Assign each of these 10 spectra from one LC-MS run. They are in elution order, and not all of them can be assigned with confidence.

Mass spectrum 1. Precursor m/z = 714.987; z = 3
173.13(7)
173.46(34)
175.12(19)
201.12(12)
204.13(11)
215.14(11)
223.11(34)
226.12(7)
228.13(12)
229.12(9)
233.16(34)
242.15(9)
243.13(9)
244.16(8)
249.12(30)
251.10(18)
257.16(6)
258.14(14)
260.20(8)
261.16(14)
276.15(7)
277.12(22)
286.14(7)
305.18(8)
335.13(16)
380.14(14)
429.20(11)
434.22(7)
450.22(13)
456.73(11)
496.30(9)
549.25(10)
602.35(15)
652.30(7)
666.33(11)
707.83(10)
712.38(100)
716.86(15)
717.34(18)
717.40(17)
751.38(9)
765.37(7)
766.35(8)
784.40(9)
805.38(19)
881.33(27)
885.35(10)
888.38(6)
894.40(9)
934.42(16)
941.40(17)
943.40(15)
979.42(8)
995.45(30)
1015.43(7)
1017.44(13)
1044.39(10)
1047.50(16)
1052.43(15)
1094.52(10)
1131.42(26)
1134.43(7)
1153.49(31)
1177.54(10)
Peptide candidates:
* IFKEEHQVSYGDC(+57.02)DETGK at M+1, probability 99%
Formula: C91H136N24O34S; Calculated monoisotopic mass: 2140.9371 Da
Fragment assignments:
173.13(7) = n/a
173.46(34) = n/a
175.12(19) = n/a
201.12(12) = n/a
204.13(11) = y2
215.14(11) = n/a
223.11(34) = n/a
226.12(7) = n/a
228.13(12) = n/a
229.12(9) = n/a
233.16(34) = a2
242.15(9) = n/a
243.13(9) = n/a
244.16(8) = n/a
249.12(30) = n/a
251.10(18) = n/a
257.16(6) = n/a
258.14(14) = n/a
260.20(8) = n/a
261.16(14) = b2
276.15(7) = n/a
277.12(22) = n/a
286.14(7) = n/a
305.18(8) = y3
335.13(16) = n/a
380.14(14) = n/a
429.20(11) = n/a
434.22(7) = y4
450.22(13) = n/a
456.73(11) = b7^2
496.30(9) = n/a
549.25(10) = y5
602.35(15) = n/a
652.30(7) = n/a
666.33(11) = n/a
707.83(10) = n/a
712.38(100) = n/a
716.86(15) = n/a
717.34(18) = b12^2
717.40(17) = n/a
751.38(9) = n/a
765.37(7) = n/a
766.35(8) = n/a
784.40(9) = b6
805.38(19) = n/a
881.33(27) = y8
885.35(10) = n/a
888.38(6) = n/a
894.40(9) = n/a
934.42(16) = n/a
941.40(17) = y16^2
943.40(15) = n/a
979.42(8) = n/a
995.45(30) = n/a
1015.43(7) = n/a
1017.44(13) = n/a
1044.39(10) = y9
1047.50(16) = n/a
1052.43(15) = n/a
1094.52(10) = n/a
1131.42(26) = y10
1134.43(7) = n/a
1153.49(31) = n/a
1177.54(10) = n/a

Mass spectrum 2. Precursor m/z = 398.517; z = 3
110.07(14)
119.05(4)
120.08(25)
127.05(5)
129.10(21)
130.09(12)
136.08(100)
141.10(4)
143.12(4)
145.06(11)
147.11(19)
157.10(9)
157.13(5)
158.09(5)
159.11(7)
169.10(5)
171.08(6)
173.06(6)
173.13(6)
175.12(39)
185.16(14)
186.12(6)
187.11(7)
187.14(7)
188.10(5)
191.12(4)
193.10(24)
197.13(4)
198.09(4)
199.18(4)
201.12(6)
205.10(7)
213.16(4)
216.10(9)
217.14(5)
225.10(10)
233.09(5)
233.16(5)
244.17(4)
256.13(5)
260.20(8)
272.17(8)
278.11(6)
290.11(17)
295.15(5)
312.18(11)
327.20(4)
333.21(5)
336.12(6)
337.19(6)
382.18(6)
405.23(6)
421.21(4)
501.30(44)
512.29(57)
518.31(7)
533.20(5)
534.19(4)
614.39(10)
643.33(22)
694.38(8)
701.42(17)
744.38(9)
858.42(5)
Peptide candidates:
* N(+0.98)GYNTMISHR, probability 95%
Formula: C49H76N16O17S; Calculated monoisotopic mass: 1192.5295 Da
Fragment assignments:
110.07(14) = imm(H)
119.05(4) = n/a
120.08(25) = n/a
127.05(5) = n/a
129.10(21) = n/a
130.09(12) = n/a
136.08(100) = imm(Y)
141.10(4) = n/a
143.12(4) = n/a
145.06(11) = a2
147.11(19) = n/a
157.10(9) = n/a
157.13(5) = n/a
158.09(5) = y1-NH3
159.11(7) = n/a
169.10(5) = n/a
171.08(6) = n/a
173.06(6) = b2
173.13(6) = IS-CO internal
175.12(39) = y1
185.16(14) = n/a
186.12(6) = n/a
187.11(7) = n/a
187.14(7) = n/a
188.10(5) = NT-CO internal
191.12(4) = n/a
193.10(24) = n/a
197.13(4) = n/a
198.09(4) = NT-H2O internal
199.18(4) = n/a
201.12(6) = IS internal
205.10(7) = TM-CO internal
213.16(4) = n/a
216.10(9) = NT internal
217.14(5) = n/a
225.10(10) = SH internal
233.09(5) = TM internal
233.16(5) = n/a
244.17(4) = n/a
256.13(5) = n/a
260.20(8) = n/a
272.17(8) = n/a
278.11(6) = YN internal
290.11(17) = n/a
295.15(5) = y2-NH3
312.18(11) = y2
327.20(4) = n/a
333.21(5) = n/a
336.12(6) = b3
337.19(6) = n/a
382.18(6) = y3-NH3
405.23(6) = n/a
421.21(4) = y7-NH3^2
501.30(44) = n/a
512.29(57) = y4
518.31(7) = n/a
533.20(5) = b5-H2O
534.19(4) = b5-NH3
614.39(10) = n/a
643.33(22) = y5
694.38(8) = n/a
701.42(17) = n/a
744.38(9) = y6
858.42(5) = y7

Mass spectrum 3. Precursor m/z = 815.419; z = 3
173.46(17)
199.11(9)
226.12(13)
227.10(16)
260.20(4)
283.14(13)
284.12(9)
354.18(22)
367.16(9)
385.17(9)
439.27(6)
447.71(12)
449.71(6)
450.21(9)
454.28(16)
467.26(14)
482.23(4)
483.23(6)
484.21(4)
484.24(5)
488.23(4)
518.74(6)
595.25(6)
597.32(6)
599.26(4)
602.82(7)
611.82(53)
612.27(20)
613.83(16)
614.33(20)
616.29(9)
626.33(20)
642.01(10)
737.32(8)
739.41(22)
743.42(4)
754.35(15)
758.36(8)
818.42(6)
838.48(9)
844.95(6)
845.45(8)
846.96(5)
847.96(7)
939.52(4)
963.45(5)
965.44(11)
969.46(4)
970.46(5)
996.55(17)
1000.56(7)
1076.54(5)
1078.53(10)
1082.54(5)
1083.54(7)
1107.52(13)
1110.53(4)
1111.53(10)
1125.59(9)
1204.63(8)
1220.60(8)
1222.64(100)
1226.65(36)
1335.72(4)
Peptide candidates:
* AAPSNNAQPQGAIPEGTVIGDGHIK at M+2, probability 90%
Formula: C104H168N32O36; Calculated monoisotopic mass: 2441.2299 Da
Fragment assignments:
173.46(17) = n/a
199.11(9) = PE-CO internal
226.12(13) = QP internal
227.10(16) = PE internal
260.20(4) = y2
283.14(13) = PQG internal
284.12(9) = PEG internal
354.18(22) = QPQ internal
367.16(9) = n/a
385.17(9) = PEGT internal
439.27(6) = n/a
447.71(12) = n/a
449.71(6) = n/a
450.21(9) = n/a
454.28(16) = y4
467.26(14) = PQGAI internal
482.23(4) = n/a
483.23(6) = n/a
484.21(4) = PSNNA internal
484.24(5) = PEGTV internal
488.23(4) = n/a
518.74(6) = n/a
595.25(6) = n/a
597.32(6) = PEGTVI internal
599.26(4) = n/a
602.82(7) = y12-H2O^2
611.82(53) = y12^2
612.27(20) = PSNNAQ internal
613.83(16) = n/a
614.33(20) = n/a
616.29(9) = n/a
626.33(20) = y6
642.01(10) = n/a
737.32(8) = b8-NH3
739.41(22) = y7
743.42(4) = n/a
754.35(15) = b8
758.36(8) = n/a
818.42(6) = n/a
838.48(9) = y8
844.95(6) = y17^2
845.45(8) = y17^2+i
846.96(5) = n/a
847.96(7) = n/a
939.52(4) = y9
963.45(5) = n/a
965.44(11) = n/a
969.46(4) = n/a
970.46(5) = n/a
996.55(17) = y10
1000.56(7) = n/a
1076.54(5) = n/a
1078.53(10) = n/a
1082.54(5) = n/a
1083.54(7) = n/a
1107.52(13) = b12
1110.53(4) = n/a
1111.53(10) = n/a
1125.59(9) = y11
1204.63(8) = y12-H2O
1220.60(8) = b13
1222.64(100) = y12
1226.65(36) = n/a
1335.72(4) = y13

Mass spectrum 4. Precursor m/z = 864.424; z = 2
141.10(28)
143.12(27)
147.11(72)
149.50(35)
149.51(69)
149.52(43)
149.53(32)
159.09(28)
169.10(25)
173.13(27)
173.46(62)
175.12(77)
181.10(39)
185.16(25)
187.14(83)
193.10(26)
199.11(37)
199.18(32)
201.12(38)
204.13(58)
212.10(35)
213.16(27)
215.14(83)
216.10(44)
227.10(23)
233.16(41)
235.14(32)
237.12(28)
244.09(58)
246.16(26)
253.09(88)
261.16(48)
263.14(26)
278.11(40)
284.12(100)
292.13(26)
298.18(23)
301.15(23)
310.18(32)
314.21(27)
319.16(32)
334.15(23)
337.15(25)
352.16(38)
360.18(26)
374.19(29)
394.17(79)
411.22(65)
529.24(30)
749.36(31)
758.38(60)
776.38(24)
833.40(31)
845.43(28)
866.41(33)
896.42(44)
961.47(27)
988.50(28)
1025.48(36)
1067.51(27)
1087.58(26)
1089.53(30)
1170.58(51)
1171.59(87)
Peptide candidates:
* HDVTQ(+0.98)SDLFATVTYK at M+2, probability 65%
Fragment assignments:
141.10(28) = n/a
143.12(27) = n/a
147.11(72) = y1
149.50(35) = n/a
149.51(69) = n/a
149.52(43) = n/a
149.53(32) = n/a
159.09(28) = n/a
169.10(25) = n/a
173.13(27) = n/a
173.46(62) = n/a
175.12(77) = n/a
181.10(39) = n/a
185.16(25) = n/a
187.14(83) = n/a
193.10(26) = n/a
199.11(37) = n/a
199.18(32) = n/a
201.12(38) = n/a
204.13(58) = n/a
212.10(35) = n/a
213.16(27) = n/a
215.14(83) = n/a
216.10(44) = n/a
227.10(23) = n/a
233.16(41) = n/a
235.14(32) = n/a
237.12(28) = n/a
244.09(58) = n/a
246.16(26) = n/a
253.09(88) = b2
261.16(48) = n/a
263.14(26) = n/a
278.11(40) = n/a
284.12(100) = n/a
292.13(26) = n/a
298.18(23) = n/a
301.15(23) = n/a
310.18(32) = y2
314.21(27) = n/a
319.16(32) = n/a
334.15(23) = b3-H2O
337.15(25) = n/a
352.16(38) = b3
360.18(26) = n/a
374.19(29) = n/a
394.17(79) = n/a
411.22(65) = y3
529.24(30) = n/a
749.36(31) = n/a
758.38(60) = n/a
776.38(24) = n/a
833.40(31) = n/a
845.43(28) = n/a
866.41(33) = n/a
896.42(44) = n/a
961.47(27) = n/a
988.50(28) = n/a
1025.48(36) = n/a
1067.51(27) = n/a
1087.58(26) = n/a
1089.53(30) = n/a
1170.58(51) = n/a
1171.59(87) = n/a

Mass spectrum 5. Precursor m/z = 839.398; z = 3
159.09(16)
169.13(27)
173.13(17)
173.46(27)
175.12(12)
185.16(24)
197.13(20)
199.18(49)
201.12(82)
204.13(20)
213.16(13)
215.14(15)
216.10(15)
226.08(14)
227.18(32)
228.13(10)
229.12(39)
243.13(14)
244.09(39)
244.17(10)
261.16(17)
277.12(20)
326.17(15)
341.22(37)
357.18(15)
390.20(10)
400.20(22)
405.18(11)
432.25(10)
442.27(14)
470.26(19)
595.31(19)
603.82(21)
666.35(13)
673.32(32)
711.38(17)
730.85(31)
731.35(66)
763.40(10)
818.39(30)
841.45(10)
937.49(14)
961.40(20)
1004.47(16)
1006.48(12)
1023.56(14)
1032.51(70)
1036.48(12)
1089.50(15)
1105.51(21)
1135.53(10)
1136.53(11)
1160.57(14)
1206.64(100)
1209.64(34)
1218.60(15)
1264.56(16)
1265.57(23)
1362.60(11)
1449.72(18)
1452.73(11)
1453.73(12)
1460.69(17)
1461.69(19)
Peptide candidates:
* DLLGSDNFTQDAGDNQIHAGEIGK at M+1, probability 55%
Fragment assignments:
159.09(16) = n/a
169.13(27) = n/a
173.13(17) = n/a
173.46(27) = n/a
175.12(12) = n/a
185.16(24) = n/a
197.13(20) = n/a
199.18(49) = n/a
201.12(82) = a2
204.13(20) = y2
213.16(13) = n/a
215.14(15) = n/a
216.10(15) = n/a
226.08(14) = n/a
227.18(32) = n/a
228.13(10) = n/a
229.12(39) = b2
243.13(14) = n/a
244.09(39) = n/a
244.17(10) = n/a
261.16(17) = n/a
277.12(20) = n/a
326.17(15) = n/a
341.22(37) = n/a
357.18(15) = n/a
390.20(10) = n/a
400.20(22) = n/a
405.18(11) = n/a
432.25(10) = n/a
442.27(14) = n/a
470.26(19) = n/a
595.31(19) = n/a
603.82(21) = n/a
666.35(13) = n/a
673.32(32) = n/a
711.38(17) = y7
730.85(31) = n/a
731.35(66) = n/a
763.40(10) = n/a
818.39(30) = y16-H2O^2
841.45(10) = n/a
937.49(14) = n/a
961.40(20) = n/a
1004.47(16) = n/a
1006.48(12) = n/a
1023.56(14) = n/a
1032.51(70) = n/a
1036.48(12) = n/a
1089.50(15) = n/a
1105.51(21) = n/a
1135.53(10) = y22-NH3^2
1136.53(11) = n/a
1160.57(14) = n/a
1206.64(100) = n/a
1209.64(34) = n/a
1218.60(15) = n/a
1264.56(16) = n/a
1265.57(23) = n/a
1362.60(11) = n/a
1449.72(18) = n/a
1452.73(11) = n/a
1453.73(12) = n/a
1460.69(17) = n/a
1461.69(19) = n/a

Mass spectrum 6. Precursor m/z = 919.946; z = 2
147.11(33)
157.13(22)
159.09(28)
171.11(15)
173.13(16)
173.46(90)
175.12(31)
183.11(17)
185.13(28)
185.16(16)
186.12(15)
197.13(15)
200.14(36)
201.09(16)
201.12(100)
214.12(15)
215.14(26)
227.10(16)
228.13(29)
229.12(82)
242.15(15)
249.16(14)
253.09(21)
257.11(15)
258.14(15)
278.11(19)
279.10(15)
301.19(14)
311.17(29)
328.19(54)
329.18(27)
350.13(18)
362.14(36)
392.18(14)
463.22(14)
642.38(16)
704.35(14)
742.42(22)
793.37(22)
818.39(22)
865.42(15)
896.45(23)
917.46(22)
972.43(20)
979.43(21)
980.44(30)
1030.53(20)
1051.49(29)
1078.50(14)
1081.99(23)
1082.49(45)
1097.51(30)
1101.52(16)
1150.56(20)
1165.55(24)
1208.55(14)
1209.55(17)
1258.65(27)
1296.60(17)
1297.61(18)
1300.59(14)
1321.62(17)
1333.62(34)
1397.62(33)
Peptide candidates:
* EKERMGGVSGM(+15.99)AGLGSTR, probability 30%
* NIN(+0.98)SLFAVADGSTSENAK, probability 20%
* N(+0.98)INSLFAVADGSTSENAK, probability 15%
* NINSLFAVADGSTSENAK at M+1, probability 5%
Fragment assignments (top candidate):
147.11(33) = n/a
157.13(22) = n/a
159.09(28) = n/a
171.11(15) = n/a
173.13(16) = n/a
173.46(90) = n/a
175.12(31) = y1
183.11(17) = n/a
185.13(28) = n/a
185.16(16) = n/a
186.12(15) = n/a
197.13(15) = n/a
200.14(36) = n/a
201.09(16) = n/a
201.12(100) = n/a
214.12(15) = n/a
215.14(26) = n/a
227.10(16) = n/a
228.13(29) = n/a
229.12(82) = n/a
242.15(15) = n/a
249.16(14) = n/a
253.09(21) = n/a
257.11(15) = n/a
258.14(15) = b2
278.11(19) = n/a
279.10(15) = n/a
301.19(14) = n/a
311.17(29) = n/a
328.19(54) = n/a
329.18(27) = n/a
350.13(18) = n/a
362.14(36) = n/a
392.18(14) = n/a
463.22(14) = n/a
642.38(16) = n/a
704.35(14) = n/a
742.42(22) = n/a
793.37(22) = n/a
818.39(22) = n/a
865.42(15) = y9
896.45(23) = n/a
917.46(22) = n/a
972.43(20) = n/a
979.43(21) = n/a
980.44(30) = n/a
1030.53(20) = n/a
1051.49(29) = n/a
1078.50(14) = n/a
1081.99(23) = n/a
1082.49(45) = n/a
1097.51(30) = n/a
1101.52(16) = n/a
1150.56(20) = n/a
1165.55(24) = y13
1208.55(14) = n/a
1209.55(17) = n/a
1258.65(27) = n/a
1296.60(17) = y14
1297.61(18) = y14+i
1300.59(14) = n/a
1321.62(17) = n/a
1333.62(34) = n/a
1397.62(33) = n/a

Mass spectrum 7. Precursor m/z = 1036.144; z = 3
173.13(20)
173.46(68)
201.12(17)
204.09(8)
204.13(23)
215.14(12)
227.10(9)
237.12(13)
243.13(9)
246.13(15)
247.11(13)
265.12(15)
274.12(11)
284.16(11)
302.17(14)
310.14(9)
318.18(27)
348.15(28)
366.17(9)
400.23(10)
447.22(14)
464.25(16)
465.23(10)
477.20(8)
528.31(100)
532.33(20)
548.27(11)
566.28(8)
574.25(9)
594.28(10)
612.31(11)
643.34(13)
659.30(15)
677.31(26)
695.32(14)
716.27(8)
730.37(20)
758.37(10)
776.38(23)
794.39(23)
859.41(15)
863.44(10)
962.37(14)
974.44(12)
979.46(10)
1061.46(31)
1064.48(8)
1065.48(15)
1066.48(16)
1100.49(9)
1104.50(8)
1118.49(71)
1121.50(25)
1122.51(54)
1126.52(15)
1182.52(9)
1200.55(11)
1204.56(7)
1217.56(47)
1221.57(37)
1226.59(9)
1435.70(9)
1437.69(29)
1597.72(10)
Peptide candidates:
* TVTYTEVGTDDPETYTIVGSDESDPLNGK at M+3, probability 99%
Formula: C132H203N31O55; Calculated monoisotopic mass: 3102.4041 Da
Fragment assignments:
173.13(20) = a2
173.46(68) = n/a
201.12(17) = b2
204.09(8) = n/a
204.13(23) = y2
215.14(12) = TI internal
227.10(9) = PE internal
237.12(13) = TY-CO internal
243.13(9) = n/a
246.13(15) = n/a
247.11(13) = TY-H2O internal
265.12(15) = TY internal
274.12(11) = n/a
284.16(11) = b3-H2O
302.17(14) = b3
310.14(9) = n/a
318.18(27) = y3
348.15(28) = TYT-H2O internal
366.17(9) = TYT internal
400.23(10) = n/a
447.22(14) = b4-H2O
464.25(16) = n/a
465.23(10) = b4
477.20(8) = n/a
528.31(100) = y5
532.33(20) = n/a
548.27(11) = b5-H2O
566.28(8) = b5
574.25(9) = n/a
594.28(10) = n/a
612.31(11) = n/a
643.34(13) = y6
659.30(15) = n/a
677.31(26) = b6-H2O
695.32(14) = b6
716.27(8) = n/a
730.37(20) = y7
758.37(10) = n/a
776.38(23) = b7-H2O
794.39(23) = b7
859.41(15) = y8
863.44(10) = n/a
962.37(14) = n/a
974.44(12) = y9
979.46(10) = n/a
1061.46(31) = y10
1064.48(8) = n/a
1065.48(15) = n/a
1066.48(16) = n/a
1100.49(9) = y11-H2O
1104.50(8) = n/a
1118.49(71) = y11
1121.50(25) = n/a
1122.51(54) = n/a
1126.52(15) = n/a
1182.52(9) = b11
1200.55(11) = n/a
1204.56(7) = n/a
1217.56(47) = y12
1221.57(37) = n/a
1226.59(9) = n/a
1435.70(9) = n/a
1437.69(29) = n/a
1597.72(10) = n/a

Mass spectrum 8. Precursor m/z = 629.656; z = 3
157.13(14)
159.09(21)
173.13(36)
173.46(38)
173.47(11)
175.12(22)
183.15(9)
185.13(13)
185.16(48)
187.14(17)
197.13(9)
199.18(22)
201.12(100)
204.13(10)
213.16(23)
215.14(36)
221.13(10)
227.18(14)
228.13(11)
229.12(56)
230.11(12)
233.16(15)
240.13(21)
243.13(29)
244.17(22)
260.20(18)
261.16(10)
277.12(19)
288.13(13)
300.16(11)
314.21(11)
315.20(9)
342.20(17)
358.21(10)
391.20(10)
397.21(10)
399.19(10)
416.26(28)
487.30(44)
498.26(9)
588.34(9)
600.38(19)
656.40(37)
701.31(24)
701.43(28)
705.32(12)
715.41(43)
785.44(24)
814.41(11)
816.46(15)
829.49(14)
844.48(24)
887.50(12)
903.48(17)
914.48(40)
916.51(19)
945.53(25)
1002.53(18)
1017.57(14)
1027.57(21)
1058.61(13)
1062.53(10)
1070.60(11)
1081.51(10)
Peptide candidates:
* TQGDAIDLADATPW(+3.99)IAPK, probability 40%
Fragment assignments:
157.13(14) = n/a
159.09(21) = imm(W)
173.13(36) = n/a
173.46(38) = n/a
173.47(11) = n/a
175.12(22) = n/a
183.15(9) = n/a
185.13(13) = n/a
185.16(48) = n/a
187.14(17) = n/a
197.13(9) = n/a
199.18(22) = n/a
201.12(100) = n/a
204.13(10) = n/a
213.16(23) = n/a
215.14(36) = n/a
221.13(10) = n/a
227.18(14) = n/a
228.13(11) = n/a
229.12(56) = n/a
230.11(12) = b2
233.16(15) = n/a
240.13(21) = n/a
243.13(29) = n/a
244.17(22) = y2
260.20(18) = n/a
261.16(10) = n/a
277.12(19) = n/a
288.13(13) = n/a
300.16(11) = n/a
314.21(11) = n/a
315.20(9) = y3
342.20(17) = n/a
358.21(10) = y6^2
391.20(10) = n/a
397.21(10) = n/a
399.19(10) = n/a
416.26(28) = n/a
487.30(44) = n/a
498.26(9) = n/a
588.34(9) = n/a
600.38(19) = n/a
656.40(37) = n/a
701.31(24) = b7
701.43(28) = n/a
705.32(12) = n/a
715.41(43) = y6
785.44(24) = n/a
814.41(11) = b8
816.46(15) = y7
829.49(14) = n/a
844.48(24) = n/a
887.50(12) = y8
903.48(17) = n/a
914.48(40) = n/a
916.51(19) = n/a
945.53(25) = n/a
1002.53(18) = y9
1017.57(14) = n/a
1027.57(21) = n/a
1058.61(13) = n/a
1062.53(10) = n/a
1070.60(11) = n/a
1081.51(10) = n/a

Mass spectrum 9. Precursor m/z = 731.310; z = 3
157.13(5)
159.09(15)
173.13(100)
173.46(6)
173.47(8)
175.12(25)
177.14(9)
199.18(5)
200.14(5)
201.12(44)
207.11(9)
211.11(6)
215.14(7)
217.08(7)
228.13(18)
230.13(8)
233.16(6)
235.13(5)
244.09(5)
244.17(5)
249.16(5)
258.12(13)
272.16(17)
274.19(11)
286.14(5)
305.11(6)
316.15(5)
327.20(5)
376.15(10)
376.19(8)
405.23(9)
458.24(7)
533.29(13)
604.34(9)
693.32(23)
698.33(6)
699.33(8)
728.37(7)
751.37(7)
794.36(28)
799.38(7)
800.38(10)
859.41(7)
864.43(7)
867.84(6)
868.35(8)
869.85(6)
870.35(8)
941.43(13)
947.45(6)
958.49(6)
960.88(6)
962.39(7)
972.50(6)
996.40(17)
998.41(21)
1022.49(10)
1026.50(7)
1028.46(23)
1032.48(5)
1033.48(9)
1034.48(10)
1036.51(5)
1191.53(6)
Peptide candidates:
* TVAWYDNEYSFTC(+57.02)QMVR with a sodium ion in place of a proton (+21.982 Da); the site is not settled, probability 90%
Fragment assignments:
157.13(5) = n/a
159.09(15) = imm(W)
173.13(100) = a2
173.46(6) = n/a
173.47(8) = n/a
175.12(25) = y1
177.14(9) = n/a
199.18(5) = n/a
200.14(5) = n/a
201.12(44) = b2
207.11(9) = n/a
211.11(6) = n/a
215.14(7) = n/a
217.08(7) = n/a
228.13(18) = n/a
230.13(8) = AW-CO internal
233.16(6) = n/a
235.13(5) = n/a
244.09(5) = NE internal
244.17(5) = a3
249.16(5) = n/a
258.12(13) = AW internal
272.16(17) = b3
274.19(11) = y2
286.14(5) = n/a
305.11(6) = n/a
316.15(5) = n/a
327.20(5) = n/a
376.15(10) = n/a
376.19(8) = n/a
405.23(9) = y3
458.24(7) = b4
533.29(13) = y4
604.34(9) = n/a
693.32(23) = y5
698.33(6) = n/a
699.33(8) = n/a
728.37(7) = n/a
751.37(7) = n/a
794.36(28) = y6
799.38(7) = n/a
800.38(10) = n/a
859.41(7) = n/a
864.43(7) = n/a
867.84(6) = y13^2
868.35(8) = y13^2+i
869.85(6) = n/a
870.35(8) = n/a
941.43(13) = y7
947.45(6) = n/a
958.49(6) = n/a
960.88(6) = y14^2
962.39(7) = n/a
972.50(6) = n/a
996.40(17) = y15^2
998.41(21) = n/a
1022.49(10) = n/a
1026.50(7) = n/a
1028.46(23) = y8
1032.48(5) = n/a
1033.48(9) = n/a
1034.48(10) = n/a
1036.51(5) = n/a
1191.53(6) = y9

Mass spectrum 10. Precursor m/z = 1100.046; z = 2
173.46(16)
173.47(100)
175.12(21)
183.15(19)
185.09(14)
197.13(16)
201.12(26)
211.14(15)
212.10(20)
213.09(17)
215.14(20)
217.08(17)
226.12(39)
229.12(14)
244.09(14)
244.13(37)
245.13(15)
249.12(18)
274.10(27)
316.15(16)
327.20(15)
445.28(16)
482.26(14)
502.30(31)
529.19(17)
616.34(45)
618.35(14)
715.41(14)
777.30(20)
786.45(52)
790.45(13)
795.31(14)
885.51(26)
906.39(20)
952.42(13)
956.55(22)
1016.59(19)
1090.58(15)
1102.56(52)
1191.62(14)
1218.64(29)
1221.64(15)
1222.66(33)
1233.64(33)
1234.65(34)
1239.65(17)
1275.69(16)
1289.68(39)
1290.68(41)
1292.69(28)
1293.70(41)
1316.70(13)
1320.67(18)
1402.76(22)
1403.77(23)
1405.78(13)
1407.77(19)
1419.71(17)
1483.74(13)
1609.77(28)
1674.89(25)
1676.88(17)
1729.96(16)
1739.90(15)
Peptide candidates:
* SGETGDTFIADFAVAVNGGQLK at M+2, probability 99%
Formula: C96H149N25O34; Calculated monoisotopic mass: 2196.0699 Da
Fragment assignments:
173.46(16) = n/a
173.47(100) = n/a
175.12(21) = n/a
183.15(19) = n/a
185.09(14) = n/a
197.13(16) = n/a
201.12(26) = n/a
211.14(15) = n/a
212.10(20) = n/a
213.09(17) = n/a
215.14(20) = n/a
217.08(17) = n/a
226.12(39) = n/a
229.12(14) = n/a
244.09(14) = n/a
244.13(37) = n/a
245.13(15) = n/a
249.12(18) = n/a
274.10(27) = b3
316.15(16) = n/a
327.20(15) = n/a
445.28(16) = y4
482.26(14) = n/a
502.30(31) = y5
529.19(17) = b6-H2O
616.34(45) = y6
618.35(14) = n/a
715.41(14) = y7
777.30(20) = b8-H2O
786.45(52) = y8
790.45(13) = n/a
795.31(14) = b8
885.51(26) = y9
906.39(20) = n/a
952.42(13) = n/a
956.55(22) = y10
1016.59(19) = n/a
1090.58(15) = n/a
1102.56(52) = n/a
1191.62(14) = n/a
1218.64(29) = y12
1221.64(15) = n/a
1222.66(33) = n/a
1233.64(33) = n/a
1234.65(34) = n/a
1239.65(17) = n/a
1275.69(16) = n/a
1289.68(39) = y13
1290.68(41) = y13+i
1292.69(28) = n/a
1293.70(41) = n/a
1316.70(13) = n/a
1320.67(18) = n/a
1402.76(22) = y14
1403.77(23) = n/a
1405.78(13) = n/a
1407.77(19) = n/a
1419.71(17) = n/a
1483.74(13) = n/a
1609.77(28) = n/a
1674.89(25) = n/a
1676.88(17) = n/a
1729.96(16) = n/a
1739.90(15) = n/a

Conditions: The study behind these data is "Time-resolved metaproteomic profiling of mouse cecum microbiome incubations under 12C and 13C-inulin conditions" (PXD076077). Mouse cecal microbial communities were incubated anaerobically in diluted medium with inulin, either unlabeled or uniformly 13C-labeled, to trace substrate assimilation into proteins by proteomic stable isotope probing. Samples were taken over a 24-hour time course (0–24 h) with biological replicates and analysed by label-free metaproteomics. The digest was prepared with trypsin. Instrument = Orbitrap Fusion; fragmentation = HCD.